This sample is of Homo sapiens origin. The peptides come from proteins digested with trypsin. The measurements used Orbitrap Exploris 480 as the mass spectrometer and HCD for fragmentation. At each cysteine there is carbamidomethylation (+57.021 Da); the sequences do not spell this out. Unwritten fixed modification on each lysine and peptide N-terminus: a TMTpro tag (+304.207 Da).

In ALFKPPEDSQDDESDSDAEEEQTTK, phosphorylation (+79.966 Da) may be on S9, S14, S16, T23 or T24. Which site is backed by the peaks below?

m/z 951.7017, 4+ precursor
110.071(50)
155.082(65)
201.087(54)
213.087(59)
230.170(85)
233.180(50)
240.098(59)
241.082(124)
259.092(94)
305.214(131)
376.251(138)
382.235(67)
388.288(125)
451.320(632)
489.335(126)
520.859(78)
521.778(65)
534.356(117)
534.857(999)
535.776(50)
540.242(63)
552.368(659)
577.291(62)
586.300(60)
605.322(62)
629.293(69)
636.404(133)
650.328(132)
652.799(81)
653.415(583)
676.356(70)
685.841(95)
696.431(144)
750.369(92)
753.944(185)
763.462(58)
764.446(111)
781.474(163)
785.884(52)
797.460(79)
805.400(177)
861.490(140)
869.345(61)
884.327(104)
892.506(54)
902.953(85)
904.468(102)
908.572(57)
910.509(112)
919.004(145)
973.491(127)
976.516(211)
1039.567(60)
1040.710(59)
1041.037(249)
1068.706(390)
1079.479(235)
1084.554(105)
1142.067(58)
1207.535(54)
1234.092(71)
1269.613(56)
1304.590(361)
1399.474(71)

There is a fit between b14²⁺ at 1084.554 and b15²⁺ at 1142.067 and S16, and none between b14²⁺ at 1084.554 and b15²⁺ at 1142.067 and S14. A modification at S16 accounts for b11²⁺ at 919.004, b12²⁺ at 976.516 and b13²⁺ at 1041.037, whereas one at S9 does not. With the modification on S16 there is a fit to y3 at 653.415, y4 at 781.474 and y5 at 910.509; with it on T23 there is not. The peptide is ALFKPPEDSQDDESDS(ph)DAEEEQTTK, with the modification on S16.

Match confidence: fairly high
Also possible: ALFKPPEDSQDDES(ph)DSDAEEEQTTK: very low
What each peak is, assuming the first: 451.320 = y1 | 552.368 = y2 | 653.415 = y3 | 781.474 = y4 | 910.509 = y5 | 1039.567 = y6 | 376.251 = b1 | 489.335 = b2 | 636.404 = b3 | 1068.706 = b4 | 534.857 = b4²⁺ | 696.431 = b7²⁺ | 753.944 = b8²⁺ | 797.460 = b9²⁺ | 861.490 = b10²⁺ | 919.004 = b11²⁺ | 976.516 = b12²⁺ | 1041.037 = b13²⁺ | 1084.554 = b14²⁺ | 1142.067 = b15²⁺ | 534.356 = y2-H2O | 763.462 = y4-H2O | 764.446 = y4-NH3 | 382.235 = y4-H2O²⁺ | 892.506 = y5-H2O | 1234.092 = b17-H3PO4²⁺ | 1269.613 = b18-H3PO4²⁺ | 1040.710 = a4 | 201.087 = internal-AE | 241.082 = internal-EE-H2O | 259.092 = internal-EE | 305.214 = intact tag